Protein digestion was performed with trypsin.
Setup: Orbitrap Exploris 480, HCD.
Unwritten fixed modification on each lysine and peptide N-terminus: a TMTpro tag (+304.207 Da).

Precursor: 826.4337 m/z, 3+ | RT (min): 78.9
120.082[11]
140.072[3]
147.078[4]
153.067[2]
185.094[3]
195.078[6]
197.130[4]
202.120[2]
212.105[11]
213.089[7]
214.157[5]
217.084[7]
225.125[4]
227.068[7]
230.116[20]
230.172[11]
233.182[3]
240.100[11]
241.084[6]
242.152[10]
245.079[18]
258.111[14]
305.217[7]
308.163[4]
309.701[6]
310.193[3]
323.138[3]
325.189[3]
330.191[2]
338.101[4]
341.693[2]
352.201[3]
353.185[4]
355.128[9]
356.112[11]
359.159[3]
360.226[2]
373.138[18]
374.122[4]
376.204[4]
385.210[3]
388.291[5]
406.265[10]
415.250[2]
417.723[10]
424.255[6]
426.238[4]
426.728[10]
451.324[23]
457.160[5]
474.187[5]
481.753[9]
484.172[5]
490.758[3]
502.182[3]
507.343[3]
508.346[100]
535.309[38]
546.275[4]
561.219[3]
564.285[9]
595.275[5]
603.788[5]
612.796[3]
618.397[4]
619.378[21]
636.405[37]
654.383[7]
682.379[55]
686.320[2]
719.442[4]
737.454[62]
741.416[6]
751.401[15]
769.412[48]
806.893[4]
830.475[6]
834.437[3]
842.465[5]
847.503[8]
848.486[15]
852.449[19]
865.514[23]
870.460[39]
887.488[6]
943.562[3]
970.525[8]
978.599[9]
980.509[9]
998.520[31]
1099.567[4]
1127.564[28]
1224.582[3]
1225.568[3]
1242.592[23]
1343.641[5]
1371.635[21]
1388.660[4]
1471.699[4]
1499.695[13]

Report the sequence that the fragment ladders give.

A neutral mass of 2476.279 Da follows from the precursor at m/z 826.4337 with charge 3+.

Reading the y ions from the C-terminus, with water plus a proton (19.018) as the start:
y1 451.324: +432.306 = K(+304.21)
y2 508.346: +57.022 = G
y3 636.405: +128.059 = Q
y4 737.454: +101.049 = T
y5 865.514: +128.060 = Q
y6 978.599: +113.085 = L/I
Going from the last y ion to the whole peptide (MH+): 1498.69 = an unread stretch

b ladder, read from the N-terminal end, beginning with a proton (1.007):
b1 406.265: +405.258 = T with the terminal +304.21
b2 535.309: +129.044 = E
b3 682.379: +147.070 = F
b4 769.412: +87.033 = S
b5 870.460: +101.048 = T
b6 998.520: +128.060 = Q
b7 1127.564: +129.044 = E
b8 1242.592: +115.028 = D
b9 1371.635: +129.043 = E
b10 1499.695: +128.060 = Q

The assignment is TEFSTQEDEQLQTQGK, and calculation gives its mass as 2476.258 Da. Telling L from I takes more than these masses.

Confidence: confident, 99%
Assignments:
| m/z | ion |
|---|---|
| 120.082 | immonium F |
| 202.120 | TQ-CO internal |
| 212.105 | TQ-H2O internal |
| 214.157 | QL-CO internal |
| 217.084 | ED-CO internal |
| 227.068 | ED-H2O internal |
| 230.116 | TQ internal |
| 240.100 | QE-H2O internal |
| 242.152 | QL internal |
| 245.079 | ED internal |
| 258.111 | QE internal |
| 305.217 | whole tag |
| 310.193 | y3-NH3++ |
| 355.128 | QED-H2O internal |
| 356.112 | EDE-H2O internal |
| 359.159 | TQE internal |
| 360.226 | y4-H2O++ |
| 373.138 | QED internal |
| 374.122 | EDE internal |
| 406.265 | b1 |
| 424.255 | y5-H2O++ |
| 451.324 | y1 |
| 474.187 | TQED internal |
| 502.182 | QEDE internal |
| 508.346 | y2 |
| 535.309 | b2 |
| 618.397 | y3-H2O |
| 619.378 | y3-NH3 |
| 636.405 | y3 |
| 654.383 | a3 |
| 682.379 | b3 |
| 719.442 | y4-H2O |
| 737.454 | y4 |
| 741.416 | a4 |
| 751.401 | b4-H2O |
| 769.412 | b4 |
| 842.465 | a5 |
| 847.503 | y5-H2O |
| 848.486 | y5-NH3 |
| 852.449 | b5-H2O |
| 865.514 | y5 |
| 870.460 | b5 |
| 970.525 | a6 |
| 978.599 | y6 |
| 980.509 | b6-H2O |
| 998.520 | b6 |
| 1099.567 | a7 |
| 1127.564 | b7 |
| 1224.582 | b8-H2O |
| 1225.568 | b8-NH3 |
| 1242.592 | b8 |
| 1343.641 | a9 |
| 1371.635 | b9 |
| 1471.699 | a10 |
| 1499.695 | b10 |